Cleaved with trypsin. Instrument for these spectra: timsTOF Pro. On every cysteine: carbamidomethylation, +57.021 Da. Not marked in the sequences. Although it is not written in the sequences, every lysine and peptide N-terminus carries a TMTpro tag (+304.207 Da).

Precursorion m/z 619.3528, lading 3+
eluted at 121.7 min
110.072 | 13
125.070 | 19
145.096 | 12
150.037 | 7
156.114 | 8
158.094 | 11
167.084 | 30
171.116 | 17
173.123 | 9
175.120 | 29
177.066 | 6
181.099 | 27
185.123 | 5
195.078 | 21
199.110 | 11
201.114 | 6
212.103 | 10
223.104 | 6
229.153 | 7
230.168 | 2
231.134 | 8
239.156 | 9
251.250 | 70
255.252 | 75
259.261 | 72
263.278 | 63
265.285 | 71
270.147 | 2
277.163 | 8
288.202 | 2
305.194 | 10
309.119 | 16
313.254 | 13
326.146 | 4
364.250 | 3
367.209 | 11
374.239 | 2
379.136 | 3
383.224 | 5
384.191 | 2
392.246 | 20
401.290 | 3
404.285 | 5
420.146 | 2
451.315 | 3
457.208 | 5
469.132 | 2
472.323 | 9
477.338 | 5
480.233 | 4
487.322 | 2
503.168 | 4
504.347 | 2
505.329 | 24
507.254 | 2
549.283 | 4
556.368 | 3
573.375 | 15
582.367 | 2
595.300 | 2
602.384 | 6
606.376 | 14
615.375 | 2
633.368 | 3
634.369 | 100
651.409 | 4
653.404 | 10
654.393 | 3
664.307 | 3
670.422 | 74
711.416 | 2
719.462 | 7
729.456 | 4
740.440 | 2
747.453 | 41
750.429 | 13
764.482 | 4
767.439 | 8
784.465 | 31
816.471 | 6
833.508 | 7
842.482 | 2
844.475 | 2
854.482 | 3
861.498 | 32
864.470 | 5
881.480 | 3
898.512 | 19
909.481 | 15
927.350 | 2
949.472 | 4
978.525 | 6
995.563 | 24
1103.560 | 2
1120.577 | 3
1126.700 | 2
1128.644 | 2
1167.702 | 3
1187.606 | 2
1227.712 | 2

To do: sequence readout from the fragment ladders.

Precursor m/z = 619.3528, charge = 3+, neutral mass = 1855.037 Da.

The y series is read from the C-terminus and starts from water plus a proton (19.018):
y1 175.120: +156.102 = R
y2 288.202: +113.082 = L/I
y3 401.290: +113.088 = L/I
y4 472.323: +71.033 = A
y5 573.375: +101.052 = T
y6 670.422: +97.047 = P
y7 784.465: +114.043 = N
y8 898.512: +114.047 = N
y9 995.563: +97.051 = P
Remainder from the last y ion to MH+: 860.48 = a gap (residues unknown)

Stepping through the b ions from the N-terminus, beginning from a proton (1.007):
b1 392.246: +391.239 = S with the terminal +304.21
b2 505.329: +113.083 = L/I
b3 634.369: +129.040 = E
b4 747.453: +113.084 = L/I
b5 861.498: +114.045 = N

The matched peptide reads SLELNPNNPTAILR and has a calculated mass of 1855.049 Da. These steps cannot tell L from I.

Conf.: 99%
Explained peaks: 158.094 y1-NH3+, 175.120 y1+, 288.202 y2+, 326.146 internal-NPN, 364.250 a1+, 392.246 b1+, 401.290 y3+, 472.323 y4+, 477.338 a2+, 487.322 b2-H2O+, 505.329 b2+, 573.375 y5+, 606.376 a3+, 634.369 b3+, 653.404 y6-NH3+, 670.422 y6+, 719.462 a4+, 747.453 b4+, 767.439 y7-NH3+, 784.465 y7+, 833.508 a5+, 844.475 b5-NH3+, 861.498 b5+, 881.480 y8-NH3+, 898.512 y8+, 978.525 y9-NH3+, 995.563 y9+